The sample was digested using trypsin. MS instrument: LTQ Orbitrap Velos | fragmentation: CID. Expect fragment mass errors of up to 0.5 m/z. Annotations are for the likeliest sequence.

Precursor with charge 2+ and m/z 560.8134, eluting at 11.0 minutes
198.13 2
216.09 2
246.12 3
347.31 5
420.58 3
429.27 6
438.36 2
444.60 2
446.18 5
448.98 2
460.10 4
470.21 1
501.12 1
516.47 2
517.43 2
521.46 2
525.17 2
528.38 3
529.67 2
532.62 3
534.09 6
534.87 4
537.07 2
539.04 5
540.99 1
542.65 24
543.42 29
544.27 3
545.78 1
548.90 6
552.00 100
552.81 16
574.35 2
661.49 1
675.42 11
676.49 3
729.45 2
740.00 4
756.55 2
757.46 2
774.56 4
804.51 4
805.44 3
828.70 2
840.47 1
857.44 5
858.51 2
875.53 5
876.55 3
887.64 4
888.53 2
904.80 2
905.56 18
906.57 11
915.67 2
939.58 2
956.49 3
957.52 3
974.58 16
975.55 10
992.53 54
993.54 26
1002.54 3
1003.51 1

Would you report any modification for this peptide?
No modifications to list.

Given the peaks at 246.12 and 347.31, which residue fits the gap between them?
The gap comes to 101.19. The residue that fits is threonine (T), residue mass 101.05.

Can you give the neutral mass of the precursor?
1119.612 Da, from (m/z − 1.00728) × 2.

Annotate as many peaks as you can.
y2 +VK	246.12
y3 +T	347.31
y5 +NI	574.35
y6 +T	675.42
y7 +E	804.51
y8 +T	905.56
y9 +S	992.53
b2 +KS	216.09
b4 +TE	446.18
b7 +TNI	774.56
b8 +T	875.53
b9 +V	974.58
b4-NH3	429.27
b8-H2O	857.44
b9-H2O	956.49
b9-NH3	957.52
parent-H2O(2+)	552.00
y6 isotope	676.49
b8 isotope	876.55
y8 isotope	906.57
y9 isotope	993.54

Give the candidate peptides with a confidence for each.
KSTETNITVK
Reliability: 99%
Runners-up: none

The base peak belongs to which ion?
m/z 552.00, ion parent-H2O(2+), the whole peptide after loss of water.

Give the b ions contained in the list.
b2, b4, b7, b8 and b9.